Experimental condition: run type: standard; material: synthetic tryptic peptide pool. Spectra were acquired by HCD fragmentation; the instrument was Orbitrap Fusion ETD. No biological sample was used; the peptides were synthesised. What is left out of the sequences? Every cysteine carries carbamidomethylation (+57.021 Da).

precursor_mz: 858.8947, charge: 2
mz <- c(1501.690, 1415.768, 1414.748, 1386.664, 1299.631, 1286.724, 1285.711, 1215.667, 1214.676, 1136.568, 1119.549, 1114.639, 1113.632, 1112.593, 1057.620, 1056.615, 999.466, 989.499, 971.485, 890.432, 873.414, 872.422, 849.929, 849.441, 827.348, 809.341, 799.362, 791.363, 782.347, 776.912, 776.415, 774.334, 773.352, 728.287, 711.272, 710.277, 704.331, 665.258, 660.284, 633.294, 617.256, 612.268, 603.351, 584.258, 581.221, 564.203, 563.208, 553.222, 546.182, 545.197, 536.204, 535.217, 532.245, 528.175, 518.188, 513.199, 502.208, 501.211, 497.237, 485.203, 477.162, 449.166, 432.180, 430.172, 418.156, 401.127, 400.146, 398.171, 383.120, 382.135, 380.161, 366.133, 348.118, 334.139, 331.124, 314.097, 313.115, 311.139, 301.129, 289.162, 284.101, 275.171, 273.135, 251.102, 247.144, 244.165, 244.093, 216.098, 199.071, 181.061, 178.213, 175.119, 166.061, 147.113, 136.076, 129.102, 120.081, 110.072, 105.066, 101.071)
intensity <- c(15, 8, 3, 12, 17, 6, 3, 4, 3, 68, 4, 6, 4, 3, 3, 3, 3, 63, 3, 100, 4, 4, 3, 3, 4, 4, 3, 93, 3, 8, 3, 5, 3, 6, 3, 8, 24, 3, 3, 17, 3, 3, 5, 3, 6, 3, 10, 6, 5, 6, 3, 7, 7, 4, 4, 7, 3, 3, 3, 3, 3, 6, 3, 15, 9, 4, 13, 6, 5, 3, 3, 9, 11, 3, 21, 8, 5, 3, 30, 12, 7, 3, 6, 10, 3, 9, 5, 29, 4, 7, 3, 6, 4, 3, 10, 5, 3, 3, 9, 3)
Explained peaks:
y1: 175.119
y2: 289.162
y4: 532.245
y5: 633.294
y6: 704.331
y7: 791.363
y8: 890.432
y9: 989.499
y10: 1136.568
y12: 1386.664
y13: 1501.690
b2: 216.098
b3: 331.124
b4: 418.156
b5: 581.221
b6: 728.287
b7: 827.348
y7-H2O: 773.352
y7-NH3: 774.334
y8-H2O: 872.422
y9-H2O: 971.485
y10-NH3: 1119.549
b2-NH3: 199.071
b3-H2O: 313.115
b3-NH3: 314.097
b4-H2O: 400.146
b4-NH3: 401.127
b5-H2O: 563.208
b6-H2O: 710.277
b7-H2O: 809.341
a5: 553.222
a7: 799.362
internal QD: 244.093
internal FV: 247.144
internal SY: 251.102
internal YF: 311.139
internal DSY-H2O: 348.118
internal DSY: 366.133
internal SYF-H2O: 380.161
internal SYF: 398.171
internal SYFV: 497.237
internal DSYF: 513.199
Imm-Q: 101.071
Imm-F: 120.081
Imm-Y: 136.076
b5-H2O iso1: 564.203
b6-H2O iso1: 711.272
y8-H2O iso1: 873.414
Peptide: SQDSYFVVSATNENR (99%)
Mods: none | Formula: C72H109N21O28 | Precursor mass error: -0.1 ppm | Intensity explained: 71% | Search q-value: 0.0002 | Precursor neutral mass: 1715.775 Da | Residues whose order the peaks leave open: S1-Q2, N12-E13